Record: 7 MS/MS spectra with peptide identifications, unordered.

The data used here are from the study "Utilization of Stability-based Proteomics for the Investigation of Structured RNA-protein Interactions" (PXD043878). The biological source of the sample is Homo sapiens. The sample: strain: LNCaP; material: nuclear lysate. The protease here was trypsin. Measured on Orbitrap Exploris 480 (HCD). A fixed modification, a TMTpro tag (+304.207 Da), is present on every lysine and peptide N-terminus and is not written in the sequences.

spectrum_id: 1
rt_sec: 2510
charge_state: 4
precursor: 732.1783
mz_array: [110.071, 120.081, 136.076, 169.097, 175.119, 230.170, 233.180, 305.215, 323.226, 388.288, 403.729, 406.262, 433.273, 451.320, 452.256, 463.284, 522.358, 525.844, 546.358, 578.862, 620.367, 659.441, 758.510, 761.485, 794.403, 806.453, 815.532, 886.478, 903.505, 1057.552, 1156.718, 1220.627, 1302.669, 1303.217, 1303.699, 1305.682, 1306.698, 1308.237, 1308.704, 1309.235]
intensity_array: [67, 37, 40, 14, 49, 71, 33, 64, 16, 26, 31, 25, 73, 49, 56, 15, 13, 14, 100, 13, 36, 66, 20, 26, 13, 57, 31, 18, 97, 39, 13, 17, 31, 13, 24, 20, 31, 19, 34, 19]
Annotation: {"451.32": "y1 +K", "522.36": "y2 +A", "761.49": "y5 +PAA", "1156.72": "y9", "578.86": "y9^2", "620.37": "b5^2", "305.22": "cleaved tag"}
Suggested sequence: KLMEEISTSAAPAARPAAAK, strong

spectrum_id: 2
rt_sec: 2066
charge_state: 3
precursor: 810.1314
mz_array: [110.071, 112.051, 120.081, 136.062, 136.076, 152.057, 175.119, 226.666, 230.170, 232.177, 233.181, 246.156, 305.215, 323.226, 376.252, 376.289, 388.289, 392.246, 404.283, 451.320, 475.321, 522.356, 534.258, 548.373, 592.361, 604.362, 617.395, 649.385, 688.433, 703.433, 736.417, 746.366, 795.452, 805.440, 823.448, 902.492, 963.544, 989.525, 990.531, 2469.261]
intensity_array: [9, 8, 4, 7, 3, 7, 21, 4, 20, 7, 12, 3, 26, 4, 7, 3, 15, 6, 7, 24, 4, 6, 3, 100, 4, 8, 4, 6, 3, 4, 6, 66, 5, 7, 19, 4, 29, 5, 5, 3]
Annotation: {"451.32": "y1 +K", "522.36": "y2 +A", "592.36": "y5^2 +DNK", "404.28": "b1 +V", "475.32": "b2 +A", "604.36": "b3 +E", "703.43": "b4 +V", "376.29": "a1", "305.22": "cleaved tag"}
Suggested sequence: VAEVEGEQVDNKAK, strong

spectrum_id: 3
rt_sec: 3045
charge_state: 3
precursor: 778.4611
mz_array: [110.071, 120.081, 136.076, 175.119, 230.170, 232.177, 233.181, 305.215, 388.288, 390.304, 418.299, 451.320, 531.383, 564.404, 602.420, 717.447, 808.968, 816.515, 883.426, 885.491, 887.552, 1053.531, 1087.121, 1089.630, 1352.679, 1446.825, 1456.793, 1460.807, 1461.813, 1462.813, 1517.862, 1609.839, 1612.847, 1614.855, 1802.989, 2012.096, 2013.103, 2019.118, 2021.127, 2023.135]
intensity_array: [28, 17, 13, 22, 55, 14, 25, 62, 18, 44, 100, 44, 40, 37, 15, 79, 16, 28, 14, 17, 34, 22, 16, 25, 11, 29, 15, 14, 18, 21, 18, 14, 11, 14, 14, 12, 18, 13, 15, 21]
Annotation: {"451.32": "y1 +K", "564.40": "y2 +I", "1446.83": "y10", "1517.86": "y11 +A", "808.97": "y12^2 +V", "1802.99": "y14 +AD", "418.30": "b1 +L", "531.38": "b2 +I", "602.42": "b3 +A", "717.45": "b4 +D", "816.52": "b5 +V", "887.55": "b6 +A", "885.49": "b14^2", "390.30": "a1", "305.22": "cleaved tag"}
Suggested sequence: LIADVAPSAIRENDIK, very strong

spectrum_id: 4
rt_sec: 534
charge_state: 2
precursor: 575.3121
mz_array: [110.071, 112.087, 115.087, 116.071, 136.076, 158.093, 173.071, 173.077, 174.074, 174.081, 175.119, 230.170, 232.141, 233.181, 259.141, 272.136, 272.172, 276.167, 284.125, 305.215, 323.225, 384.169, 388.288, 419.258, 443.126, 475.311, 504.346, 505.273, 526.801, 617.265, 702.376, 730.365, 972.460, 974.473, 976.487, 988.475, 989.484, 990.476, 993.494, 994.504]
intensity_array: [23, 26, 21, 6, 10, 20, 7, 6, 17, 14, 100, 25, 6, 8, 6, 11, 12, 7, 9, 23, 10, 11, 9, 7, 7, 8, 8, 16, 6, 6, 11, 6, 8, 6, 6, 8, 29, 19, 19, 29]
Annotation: {"175.12": "y1 +R", "276.17": "y2 +T", "505.27": "y5 +GAT", "419.26": "b2 +GG", "702.38": "b5 +PEG", "158.09": "y1-NH3", "259.14": "y2-NH3", "284.13": "int. GPE", "112.09": "R-NH3 immonium", "305.22": "cleaved tag"}
Suggested sequence: GGPEGATTR, very strong

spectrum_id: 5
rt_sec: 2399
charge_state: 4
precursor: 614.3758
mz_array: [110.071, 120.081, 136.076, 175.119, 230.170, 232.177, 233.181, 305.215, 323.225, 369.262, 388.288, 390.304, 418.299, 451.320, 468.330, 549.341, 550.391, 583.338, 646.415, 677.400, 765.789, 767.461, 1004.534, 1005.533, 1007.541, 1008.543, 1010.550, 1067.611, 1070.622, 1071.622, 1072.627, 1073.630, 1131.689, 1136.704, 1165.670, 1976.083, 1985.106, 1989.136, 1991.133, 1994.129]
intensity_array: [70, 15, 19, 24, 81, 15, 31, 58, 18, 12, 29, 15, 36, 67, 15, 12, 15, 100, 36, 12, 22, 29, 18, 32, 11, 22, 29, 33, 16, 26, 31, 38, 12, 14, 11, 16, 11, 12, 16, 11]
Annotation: {"451.32": "y1 +K", "418.30": "b1 +I", "549.34": "b2 +M", "677.40": "b3 +Q", "390.30": "a1", "120.08": "F immonium", "305.22": "cleaved tag"}
Suggested sequence: IMQAKEDFKK, strong

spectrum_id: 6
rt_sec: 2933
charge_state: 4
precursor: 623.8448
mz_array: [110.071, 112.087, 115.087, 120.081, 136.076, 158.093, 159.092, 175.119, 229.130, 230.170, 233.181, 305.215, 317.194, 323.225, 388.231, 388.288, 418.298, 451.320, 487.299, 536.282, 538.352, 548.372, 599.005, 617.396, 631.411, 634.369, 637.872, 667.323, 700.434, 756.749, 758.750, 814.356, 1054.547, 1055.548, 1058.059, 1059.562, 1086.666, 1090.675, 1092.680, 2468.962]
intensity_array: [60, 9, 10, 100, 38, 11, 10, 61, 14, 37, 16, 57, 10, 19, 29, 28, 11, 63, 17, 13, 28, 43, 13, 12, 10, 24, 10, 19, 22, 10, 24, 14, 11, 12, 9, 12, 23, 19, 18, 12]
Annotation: {"175.12": "y1 +R", "317.19": "y3 +AA", "388.23": "y4 +A", "487.30": "y5 +V", "634.37": "y6 +F", "158.09": "y1-NH3", "229.13": "y2-NH3", "112.09": "R-NH3 immonium", "120.08": "F immonium", "305.22": "cleaved tag"}
Suggested sequence: M(+15.99)KDREALFNEFVAAAR, strong

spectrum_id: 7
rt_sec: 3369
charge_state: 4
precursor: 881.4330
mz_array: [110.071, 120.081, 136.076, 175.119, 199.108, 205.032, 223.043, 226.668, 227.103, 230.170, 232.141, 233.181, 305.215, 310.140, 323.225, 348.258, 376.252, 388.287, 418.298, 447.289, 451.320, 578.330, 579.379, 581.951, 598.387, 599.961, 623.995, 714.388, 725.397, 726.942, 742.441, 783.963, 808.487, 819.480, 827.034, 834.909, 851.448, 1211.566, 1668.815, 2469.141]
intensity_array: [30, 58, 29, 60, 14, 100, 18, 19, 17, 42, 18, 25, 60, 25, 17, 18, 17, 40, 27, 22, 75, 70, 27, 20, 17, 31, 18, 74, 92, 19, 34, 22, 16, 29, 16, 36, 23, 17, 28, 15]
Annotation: {"175.12": "y1 +R", "714.39": "y6", "851.45": "y7 +H", "1668.82": "y15", "834.91": "y15^2", "376.25": "b1 +A", "447.29": "b2 +A", "578.33": "b3 +M", "725.40": "b4 +F", "348.26": "a1", "110.07": "H immonium", "120.08": "F immonium", "305.22": "cleaved tag"}
Suggested sequence: AAMFPETLDEGM(+15.99)QIPSTQFDAAHPTNVQR, strong